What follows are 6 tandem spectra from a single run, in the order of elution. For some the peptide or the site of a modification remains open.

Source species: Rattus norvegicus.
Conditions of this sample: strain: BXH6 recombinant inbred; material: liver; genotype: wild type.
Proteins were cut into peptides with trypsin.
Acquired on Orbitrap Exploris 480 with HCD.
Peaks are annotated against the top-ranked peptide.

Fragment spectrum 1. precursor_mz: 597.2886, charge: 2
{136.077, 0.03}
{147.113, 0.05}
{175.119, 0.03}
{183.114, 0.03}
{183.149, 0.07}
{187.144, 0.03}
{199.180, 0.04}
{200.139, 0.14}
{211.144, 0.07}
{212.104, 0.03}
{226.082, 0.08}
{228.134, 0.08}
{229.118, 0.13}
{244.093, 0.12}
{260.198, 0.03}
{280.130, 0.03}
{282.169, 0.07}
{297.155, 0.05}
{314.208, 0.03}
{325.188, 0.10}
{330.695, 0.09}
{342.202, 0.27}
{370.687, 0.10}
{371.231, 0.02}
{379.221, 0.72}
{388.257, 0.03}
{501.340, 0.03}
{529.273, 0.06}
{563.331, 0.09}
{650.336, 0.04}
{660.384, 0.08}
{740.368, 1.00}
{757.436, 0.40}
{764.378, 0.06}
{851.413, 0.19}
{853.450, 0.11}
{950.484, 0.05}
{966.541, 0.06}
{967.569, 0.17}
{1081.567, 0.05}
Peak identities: 147.113 y(1) +K; 260.198 y(2) +L; 388.257 y(3) +Q; 501.340 y(4) +I; 650.336 y(5) +C(+45.99); 764.378 y(6) +N; 851.413 y(7) +S; 950.484 y(8) +V; 244.093 b(2) +EN; 371.231 y(3)-NH3; 226.082 b(2)-H2O
Best match: ENVSNC(+45.99)IQLK
Estimated confidence: 0.90
Share of listed intensity explained: 14%
Probable co-eluting peptide: IDIIPNPQER [z=2] - 175.119 y(1); 229.118 b(2); 342.202 b(3); 529.273 y(4); 740.368 y(6); 853.450 y(7); 966.541 y(8); 1081.567 y(9)

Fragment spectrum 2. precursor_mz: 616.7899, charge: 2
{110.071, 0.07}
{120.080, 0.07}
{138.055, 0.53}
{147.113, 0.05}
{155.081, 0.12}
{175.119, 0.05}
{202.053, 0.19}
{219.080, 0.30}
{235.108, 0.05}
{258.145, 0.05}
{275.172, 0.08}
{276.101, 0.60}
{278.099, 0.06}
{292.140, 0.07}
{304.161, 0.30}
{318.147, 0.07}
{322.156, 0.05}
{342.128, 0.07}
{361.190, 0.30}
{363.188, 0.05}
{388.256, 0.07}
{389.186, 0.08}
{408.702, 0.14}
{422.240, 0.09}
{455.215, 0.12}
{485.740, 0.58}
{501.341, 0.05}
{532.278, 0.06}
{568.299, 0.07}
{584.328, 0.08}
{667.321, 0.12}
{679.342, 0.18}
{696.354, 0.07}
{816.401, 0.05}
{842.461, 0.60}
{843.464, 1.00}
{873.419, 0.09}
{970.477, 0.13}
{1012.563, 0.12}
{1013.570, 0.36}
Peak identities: 175.119 y(1) +R; 304.161 y(2) +E; 532.278 y(4) +LD; 679.342 y(5) +F; 816.401 y(6) +H; 408.702 y(6)++; 873.419 y(7) +G; 970.477 y(8) +P; 485.740 y(8)++; 235.108 a(2); 292.140 internal-PGH; 667.321 internal-PGHFLD; 110.071 imm(H); 120.080 imm(F)
Best match: FDPGHFLDER
Estimated confidence: 0.99
Share of listed intensity explained: 27%
Probable co-eluting peptide: AM(+15.99)GLPEDLIQK [z=2] - 147.113 y(1); 219.080 b(2); 275.172 y(2); 276.101 b(3); 388.256 y(3); 389.186 b(4); 501.341 y(4); 842.461 y(7); 1012.563 y(9)

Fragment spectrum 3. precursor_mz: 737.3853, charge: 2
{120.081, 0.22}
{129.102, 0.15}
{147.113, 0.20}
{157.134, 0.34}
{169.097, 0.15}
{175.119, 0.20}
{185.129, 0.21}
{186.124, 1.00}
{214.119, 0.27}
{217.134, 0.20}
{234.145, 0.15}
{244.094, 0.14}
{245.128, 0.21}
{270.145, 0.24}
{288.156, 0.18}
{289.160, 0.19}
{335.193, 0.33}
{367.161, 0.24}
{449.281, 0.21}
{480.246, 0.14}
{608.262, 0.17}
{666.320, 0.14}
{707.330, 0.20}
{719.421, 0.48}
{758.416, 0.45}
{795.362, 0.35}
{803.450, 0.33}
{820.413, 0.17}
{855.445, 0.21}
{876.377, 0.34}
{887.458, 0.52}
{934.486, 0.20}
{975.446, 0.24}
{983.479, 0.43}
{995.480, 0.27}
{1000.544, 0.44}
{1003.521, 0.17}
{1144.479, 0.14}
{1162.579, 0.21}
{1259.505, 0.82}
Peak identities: 175.119 y(1) +R; 289.160 y(2) +N; 758.416 y(7); 887.458 y(8) +E; 1000.544 y(9) +L
Best match: SDSALLEGAELVNR
Estimated confidence: 0.90
Share of listed intensity explained: 16%

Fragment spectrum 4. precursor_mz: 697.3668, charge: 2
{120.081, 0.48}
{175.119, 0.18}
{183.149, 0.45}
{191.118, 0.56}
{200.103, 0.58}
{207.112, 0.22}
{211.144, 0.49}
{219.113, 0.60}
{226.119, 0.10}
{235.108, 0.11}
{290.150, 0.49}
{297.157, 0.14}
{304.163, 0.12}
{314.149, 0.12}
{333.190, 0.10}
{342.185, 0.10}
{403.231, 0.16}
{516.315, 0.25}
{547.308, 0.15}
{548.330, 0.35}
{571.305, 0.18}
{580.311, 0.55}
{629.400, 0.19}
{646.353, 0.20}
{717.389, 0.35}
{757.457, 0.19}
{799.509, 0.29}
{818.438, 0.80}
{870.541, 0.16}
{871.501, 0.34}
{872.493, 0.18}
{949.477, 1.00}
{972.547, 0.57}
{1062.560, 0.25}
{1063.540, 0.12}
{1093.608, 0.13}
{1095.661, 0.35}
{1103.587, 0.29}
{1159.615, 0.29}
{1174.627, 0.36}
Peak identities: 175.119 y(1) +R; 333.190 y(3) +GT; 646.353 y(6) +EAL; 717.389 y(7) +A; 818.438 y(8) +T; 949.477 y(9) +M; 1062.560 y(10) +L; 1159.615 y(11) +P; 580.311 y(11)++; 235.108 b(2) +FS; 571.305 y(11)-H2O++; 314.149 b(3)-H2O; 207.112 a(2); 304.163 a(3); 342.185 internal-PLM; 120.081 imm(F)
Best match: FSPLMTAEALGTR
Estimated confidence: 0.99
Share of listed intensity explained: 40%
Probable co-eluting peptide: AFAMTNQILVER [z=2] - 219.113 b(2); 290.150 b(3); 403.231 y(3); 516.315 y(4); 629.400 y(5); 757.457 y(6); 871.501 y(7); 972.547 y(8); 1103.587 y(9); 1174.627 y(10)

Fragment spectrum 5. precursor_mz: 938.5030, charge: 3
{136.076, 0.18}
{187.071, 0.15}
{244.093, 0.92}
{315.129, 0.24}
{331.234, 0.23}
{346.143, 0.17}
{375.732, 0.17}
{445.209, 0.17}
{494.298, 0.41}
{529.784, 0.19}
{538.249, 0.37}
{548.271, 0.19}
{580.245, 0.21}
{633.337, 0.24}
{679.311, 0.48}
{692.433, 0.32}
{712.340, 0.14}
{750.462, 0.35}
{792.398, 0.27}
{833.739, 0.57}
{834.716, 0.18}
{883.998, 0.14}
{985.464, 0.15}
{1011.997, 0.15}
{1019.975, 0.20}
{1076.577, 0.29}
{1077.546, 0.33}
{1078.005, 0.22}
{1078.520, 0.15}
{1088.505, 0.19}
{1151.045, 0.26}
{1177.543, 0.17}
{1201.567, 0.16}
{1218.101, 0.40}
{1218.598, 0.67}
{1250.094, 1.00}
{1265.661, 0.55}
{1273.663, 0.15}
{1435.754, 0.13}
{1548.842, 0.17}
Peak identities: 712.340 y(7); 1265.661 y(12); 633.337 y(12)++; 1076.577 b(9); 1435.754 b(12) +PVY; 1548.842 b(13) +L; 529.784 b(9)-H2O++; 136.076 imm(Y)
Best match: REVLNYTTVPVYLPEITIGAHQGSR
Estimated confidence: 0.60

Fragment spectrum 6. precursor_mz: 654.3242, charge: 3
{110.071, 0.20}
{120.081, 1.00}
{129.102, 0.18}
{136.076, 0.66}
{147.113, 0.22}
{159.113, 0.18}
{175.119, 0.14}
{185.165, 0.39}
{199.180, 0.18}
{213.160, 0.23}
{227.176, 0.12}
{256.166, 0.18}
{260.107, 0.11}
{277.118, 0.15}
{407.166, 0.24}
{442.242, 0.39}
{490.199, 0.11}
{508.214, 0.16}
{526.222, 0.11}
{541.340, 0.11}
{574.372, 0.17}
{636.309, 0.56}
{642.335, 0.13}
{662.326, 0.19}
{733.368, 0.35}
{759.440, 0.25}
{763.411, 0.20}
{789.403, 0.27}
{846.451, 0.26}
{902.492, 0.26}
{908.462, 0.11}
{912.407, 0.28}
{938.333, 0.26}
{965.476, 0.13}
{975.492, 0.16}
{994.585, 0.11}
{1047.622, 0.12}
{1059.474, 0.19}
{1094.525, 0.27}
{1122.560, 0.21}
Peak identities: 147.113 y(1) +K; 763.411 y(6); 912.407 y(7) +C(+45.99); 1059.474 y(8) +F; 642.335 b(6); 789.403 b(7) +F; 902.492 b(8) +L; 129.102 y(1)-H2O; 120.081 imm(F)
Best match: RPPSGFFLFC(+45.99)SEFRPK
Estimated confidence: 0.90
Share of listed intensity explained: 29%